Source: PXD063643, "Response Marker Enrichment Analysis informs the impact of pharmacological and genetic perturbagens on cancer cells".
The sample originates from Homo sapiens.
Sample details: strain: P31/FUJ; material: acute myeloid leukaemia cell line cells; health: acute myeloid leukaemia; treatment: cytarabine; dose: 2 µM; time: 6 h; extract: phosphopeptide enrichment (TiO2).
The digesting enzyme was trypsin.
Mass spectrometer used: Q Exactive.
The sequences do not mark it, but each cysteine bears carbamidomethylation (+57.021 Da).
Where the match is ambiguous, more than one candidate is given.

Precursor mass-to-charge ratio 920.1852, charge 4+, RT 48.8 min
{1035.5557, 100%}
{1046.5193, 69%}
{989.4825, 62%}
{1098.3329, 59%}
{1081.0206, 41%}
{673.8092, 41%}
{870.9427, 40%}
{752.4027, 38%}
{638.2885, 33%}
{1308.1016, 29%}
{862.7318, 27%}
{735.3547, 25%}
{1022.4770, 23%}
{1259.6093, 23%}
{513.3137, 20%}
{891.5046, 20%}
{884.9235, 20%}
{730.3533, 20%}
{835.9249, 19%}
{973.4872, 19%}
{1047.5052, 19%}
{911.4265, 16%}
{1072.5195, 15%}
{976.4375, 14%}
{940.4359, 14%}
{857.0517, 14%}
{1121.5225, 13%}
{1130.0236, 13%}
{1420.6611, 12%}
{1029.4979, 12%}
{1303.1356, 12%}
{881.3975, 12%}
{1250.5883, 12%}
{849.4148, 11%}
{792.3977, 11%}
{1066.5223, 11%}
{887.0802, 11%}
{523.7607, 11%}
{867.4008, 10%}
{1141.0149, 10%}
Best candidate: EAPSPLMIHSPQMSQFQSLTHQS(ph)PPQQNVQPK (confidence 0.50); or EAPSPLMIHSPQMSQFQS(ph)LTHQSPPQQNVQPK (confidence 0.05); or something else (confidence 0.45)
The doubt is over which residue is modified.
Neutral mass: 3676.712 Da
Matched peaks (top candidate): 1035.5557 (y9); 884.9235 (y15++); 1022.4770 (y17++); 1130.0236 (y19++); 1308.1016 (y22++); 835.9249 (y15-H3PO4++); 940.4359 (y16-NH3++); 973.4872 (y17-H3PO4++); 1121.5225 (y19-NH3++); 1250.5883 (y21-H2O++)